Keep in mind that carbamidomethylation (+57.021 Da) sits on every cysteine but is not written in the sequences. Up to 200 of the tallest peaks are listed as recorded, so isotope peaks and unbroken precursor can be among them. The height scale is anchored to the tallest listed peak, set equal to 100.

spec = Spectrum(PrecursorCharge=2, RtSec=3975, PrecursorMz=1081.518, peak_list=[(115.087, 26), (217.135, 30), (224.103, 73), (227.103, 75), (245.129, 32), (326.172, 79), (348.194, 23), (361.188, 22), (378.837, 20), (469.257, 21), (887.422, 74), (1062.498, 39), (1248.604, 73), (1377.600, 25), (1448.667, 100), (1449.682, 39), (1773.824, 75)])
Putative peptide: GSPFPEVAESVQQELESYR[Label:13C(6)15N(4)]
Estimated probability: 0.90
Modifications: a heavy SILAC label on R19
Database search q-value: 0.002
Stretches of unproven order: G1-F4, P5-V7, A8-E9, S10-V11, Q12-S17, Y18-R19
Annotated peaks:
224.103: b3-H2O
348.194: y2
887.422: y15(2+)
1062.498: y8
1248.604: y10
1448.667: y12
1449.682: y12 M+1
1773.824: y15

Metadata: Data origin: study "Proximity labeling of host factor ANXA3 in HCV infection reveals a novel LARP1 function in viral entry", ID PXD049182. Sample details: organism: Homo sapiens; hepatitis C virus; strain: Huh7.5; material: cell lysate streptavidin pull-down; extract: biotinylated proteins, streptavidin enrichment, in-gel trypsin digest. The proteins were cleaved with trypsin. The mass spectrometer used was Q Exactive, with HCD as the fragmentation method.